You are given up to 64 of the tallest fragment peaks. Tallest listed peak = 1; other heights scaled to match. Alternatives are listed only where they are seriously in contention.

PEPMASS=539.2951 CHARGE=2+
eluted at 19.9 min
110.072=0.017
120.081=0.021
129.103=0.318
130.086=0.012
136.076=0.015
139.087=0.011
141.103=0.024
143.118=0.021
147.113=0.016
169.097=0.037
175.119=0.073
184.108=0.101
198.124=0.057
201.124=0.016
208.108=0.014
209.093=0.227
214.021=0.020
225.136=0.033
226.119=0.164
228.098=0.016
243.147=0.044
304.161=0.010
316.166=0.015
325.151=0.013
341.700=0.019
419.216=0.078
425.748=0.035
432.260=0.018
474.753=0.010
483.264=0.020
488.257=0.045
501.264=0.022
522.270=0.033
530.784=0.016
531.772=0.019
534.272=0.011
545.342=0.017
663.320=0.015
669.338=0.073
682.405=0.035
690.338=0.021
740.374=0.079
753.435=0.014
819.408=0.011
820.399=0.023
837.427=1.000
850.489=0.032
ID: [+42.0106]-ANPAHISAVR (probable, 90%)
Formula: C46H76N16O14; Precursor error: +2.7 ppm; Share of listed intensity explained: 10%; Cleavages seen: 6 of 9; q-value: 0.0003; Protein match: Succinate dehydrogenase assembly factor 3, mitochondrial (sdhaf3, Q5XIY4); Position in protein: 2-11; Measured neutral mass: 1076.576 Da
Fragment assignments: {"175.12": "y1+", "682.41": "y6+", "425.75": "y8++", "850.49": "y8+", "341.70": "y6++", "432.26": "y4+", "110.07": "immonium H", "545.34": "y5+", "228.10": "b2+", "530.78": "precursor-NH3++", "753.44": "y7+", "325.15": "b3+"}
Probable co-eluting peptide: NKPAFFAER, 2+, precursor 540.29. Ions: b2+ 243.15, y2+ 304.16, y4+ 522.27, y5+ 669.34, y6+ 740.37, y7+ 837.43

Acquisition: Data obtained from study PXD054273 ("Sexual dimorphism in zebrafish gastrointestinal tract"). Sampled organism(s): Danio rerio. The sample: material: gastrointestinal tract. The protease used was trypsin. Acquisition: HCD on Q Exactive HF.